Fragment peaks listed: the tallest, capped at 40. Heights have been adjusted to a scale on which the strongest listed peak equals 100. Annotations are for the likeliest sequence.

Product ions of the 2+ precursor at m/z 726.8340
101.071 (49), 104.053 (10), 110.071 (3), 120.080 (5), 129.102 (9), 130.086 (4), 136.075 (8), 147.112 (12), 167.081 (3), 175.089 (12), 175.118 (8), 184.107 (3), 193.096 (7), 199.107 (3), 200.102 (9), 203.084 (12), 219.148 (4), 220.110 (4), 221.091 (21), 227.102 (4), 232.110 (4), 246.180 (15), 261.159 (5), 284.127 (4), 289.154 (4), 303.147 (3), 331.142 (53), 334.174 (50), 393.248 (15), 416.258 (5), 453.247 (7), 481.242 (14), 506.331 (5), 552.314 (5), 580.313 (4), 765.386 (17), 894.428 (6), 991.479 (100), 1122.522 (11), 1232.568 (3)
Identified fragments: {"y1": 175.12, "y3": 416.26, "y6": 765.39, "y7": 894.43, "y8": 991.48, "y9": 1122.52, "b2": 203.08, "b3": 331.14, "y10-H2O": 1232.57, "a2": 175.09, "a3": 303.15, "int(GY-CO)": 193.10, "int(PE-CO)": 199.11, "int(AQ)": 200.10, "int(GY)": 221.09, "int(PE)": 227.10, "imm Q": 101.07, "imm M": 104.05, "imm Y": 136.08}
Best hit: MAQMPEGYELQR [99%]
Monoisotopic mass: 1451.6537 Da; Error: -0.2 ppm; Share of listed intensity explained: 66%; Precursor neutral mass: 1451.653 Da

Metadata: Protease: trypsin. The peptides were measured on Q Exactive. Where isotope peaks gave a fragment's charge, it was converted to its singly charged m/z.